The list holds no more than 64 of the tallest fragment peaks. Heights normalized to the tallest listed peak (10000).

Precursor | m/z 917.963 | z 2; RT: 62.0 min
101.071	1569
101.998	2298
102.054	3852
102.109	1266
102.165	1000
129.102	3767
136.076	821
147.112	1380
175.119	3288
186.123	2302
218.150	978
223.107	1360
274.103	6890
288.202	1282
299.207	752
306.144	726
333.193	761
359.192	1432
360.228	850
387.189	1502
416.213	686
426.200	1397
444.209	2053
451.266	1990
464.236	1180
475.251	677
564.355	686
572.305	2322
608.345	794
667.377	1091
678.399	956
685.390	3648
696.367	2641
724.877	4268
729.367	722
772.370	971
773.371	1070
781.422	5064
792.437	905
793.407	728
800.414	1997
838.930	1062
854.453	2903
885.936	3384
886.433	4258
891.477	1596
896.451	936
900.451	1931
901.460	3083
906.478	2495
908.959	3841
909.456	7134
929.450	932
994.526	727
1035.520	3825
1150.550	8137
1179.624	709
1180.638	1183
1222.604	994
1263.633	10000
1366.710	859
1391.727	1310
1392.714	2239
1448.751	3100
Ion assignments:
  175.119 y1
  288.202 y2
  451.266 y3
  564.355 y4
  678.399 y5
  792.437 y6
  906.478 y7
  1035.520 y8
  1150.550 y9
  1263.633 y10
  1391.727 y11
  696.367 y11++
  1448.751 y12
  724.877 y12++
  781.422 y13++
  838.930 y14++
  274.103 b3
  387.189 b4
  444.209 b5
  572.305 b6
  685.390 b7
  800.414 b8
  929.450 b9
  426.200 b5-H2O
  667.377 b7-H2O
  359.192 a4
  416.213 a5
  901.460 a9
  908.959 precursor-H2O++
  909.456 precursor-NH3++
  186.123 int GK
  299.207 int LGK
  102.054 immonium E
  136.076 immonium Y
Top candidate: TGDLGKLDENNNLYIR (probable)
Formula: C78H127N23O28
Calculated mass: 1833.9221 Da
Explained intensity: 69%
Backbone bonds with an ion: 14 of 15
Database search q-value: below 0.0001
Measured neutral mass: 1833.911 Da
Residues the ladder does not order: T1-G2

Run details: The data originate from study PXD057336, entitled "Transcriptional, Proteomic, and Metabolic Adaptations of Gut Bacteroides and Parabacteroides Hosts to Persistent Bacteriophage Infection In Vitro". The peptides come from proteins digested with trypsin. MS instrument: Orbitrap Exploris 480 | fragmentation: HCD.